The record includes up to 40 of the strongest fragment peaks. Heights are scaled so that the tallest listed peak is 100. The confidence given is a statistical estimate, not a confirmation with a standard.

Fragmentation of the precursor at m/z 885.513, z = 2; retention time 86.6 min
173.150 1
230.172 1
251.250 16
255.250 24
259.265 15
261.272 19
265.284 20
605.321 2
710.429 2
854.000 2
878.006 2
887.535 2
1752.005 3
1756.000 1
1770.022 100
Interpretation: (+304.21)-QGDITQLSTAK(+304.21) (0.60)
Peak assignments: {"1770.022": "precursor", "605.321": "b3", "710.429": "y4"}

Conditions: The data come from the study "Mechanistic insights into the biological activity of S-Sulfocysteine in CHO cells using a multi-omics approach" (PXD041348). The sample was taken from Cricetulus griseus. The sample: run type: fraction series; strain: CHO-K1 GS; material: cells; extract: tryptic peptides, high pH reversed-phase fraction; fraction: fraction 3. Protein cleavage by trypsin. The measurements were made on timsTOF Pro.